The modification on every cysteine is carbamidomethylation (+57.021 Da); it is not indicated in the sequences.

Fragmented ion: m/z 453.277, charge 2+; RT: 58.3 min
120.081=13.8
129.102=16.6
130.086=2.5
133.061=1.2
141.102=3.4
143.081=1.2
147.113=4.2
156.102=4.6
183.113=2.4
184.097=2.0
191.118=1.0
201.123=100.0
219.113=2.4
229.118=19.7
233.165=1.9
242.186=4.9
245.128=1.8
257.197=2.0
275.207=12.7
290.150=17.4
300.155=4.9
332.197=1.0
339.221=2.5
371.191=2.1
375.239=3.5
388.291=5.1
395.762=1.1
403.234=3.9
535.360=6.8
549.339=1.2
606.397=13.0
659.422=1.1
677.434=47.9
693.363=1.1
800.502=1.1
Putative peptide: DIAAFIKK
Est. probability: 0.99
Formula: C43H72N10O11; Explained intensity: 92%; Bonds covered: 7 of 7; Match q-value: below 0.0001; Source protein: Dynein light chain (LOC113495657, A0A7E5VPP9); Measured neutral mass: 904.539 Da
Matched peaks:
201.123  a2
677.434  y6
229.118  b2
290.150  int AAF
129.102  y1-H2O
120.081  immonium F
606.397  y5
275.207  y2
535.360  y4
388.291  y3
242.186  int IK
300.155  b3
147.113  y1
403.234  int IAAF
130.086  y1-NH3
339.221  y6(2+)
219.113  int AF
371.191  b4
257.197  y2-H2O
143.081  int AA
395.762  y7(2+)
191.118  int AF-CO
332.197  int AFI

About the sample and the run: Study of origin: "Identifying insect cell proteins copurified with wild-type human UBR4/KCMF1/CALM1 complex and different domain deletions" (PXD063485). Organism(s): Trichoplusia ni. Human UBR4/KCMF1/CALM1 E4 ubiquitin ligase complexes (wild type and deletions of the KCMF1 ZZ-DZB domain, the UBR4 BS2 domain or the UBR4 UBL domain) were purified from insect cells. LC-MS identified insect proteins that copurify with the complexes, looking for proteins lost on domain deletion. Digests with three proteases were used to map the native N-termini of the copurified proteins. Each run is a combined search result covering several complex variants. Experimental condition: strain: High Five cells; material: purified recombinant human UBR4/KCMF1/CALM1 complex with copurified insect proteins; extract: HisTrap affinity and size-exclusion purification. The sample was digested using trypsin. The measurements used Orbitrap Exploris 480 as the mass spectrometer and HCD for fragmentation.